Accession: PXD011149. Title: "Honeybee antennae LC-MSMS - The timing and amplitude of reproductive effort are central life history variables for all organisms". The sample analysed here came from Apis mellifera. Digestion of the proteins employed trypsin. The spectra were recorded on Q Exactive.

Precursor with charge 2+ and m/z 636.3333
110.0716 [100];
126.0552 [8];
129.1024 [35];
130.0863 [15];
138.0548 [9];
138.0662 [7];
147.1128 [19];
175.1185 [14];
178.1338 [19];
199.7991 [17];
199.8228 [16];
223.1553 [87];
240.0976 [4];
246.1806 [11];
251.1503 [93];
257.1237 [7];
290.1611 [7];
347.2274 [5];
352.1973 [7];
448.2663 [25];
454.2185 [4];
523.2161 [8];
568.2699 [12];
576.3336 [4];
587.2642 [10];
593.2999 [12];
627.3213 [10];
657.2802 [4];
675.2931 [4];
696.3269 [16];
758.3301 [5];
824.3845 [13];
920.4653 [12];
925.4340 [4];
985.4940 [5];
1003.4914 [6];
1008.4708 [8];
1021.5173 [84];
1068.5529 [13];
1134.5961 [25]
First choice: HLTSEQQTTVK, 0.99
Molecular formula: C53H90N16O20
Calculated monoisotopic mass: 1270.6517 Da
Explained intensity: 75%
Bonds covered: 9 of 10
Protein's organism: Apis mellifera
Neutral mass: 1270.652 Da
Stretches of unproven order: S4-E5
Peak annotations:
| m/z | ion |
|---|---|
| 147.11 | y1 |
| 246.18 | y2 |
| 347.23 | y3 |
| 576.33 | y5 |
| 920.47 | y8 |
| 1021.52 | y9 |
| 1134.60 | y10 |
| 251.15 | b2 |
| 352.20 | b3 |
| 568.27 | b5 |
| 696.33 | b6 |
| 824.38 | b7 |
| 925.43 | b8 |
| 129.10 | y1-H2O |
| 130.09 | y1-NH3 |
| 454.22 | b8-H2O++ |
| 1008.47 | b9-H2O |
| 223.16 | a2 |
| 627.32 | parent-H2O++ |
| 257.12 | QQ internal |
| 110.07 | imm. H |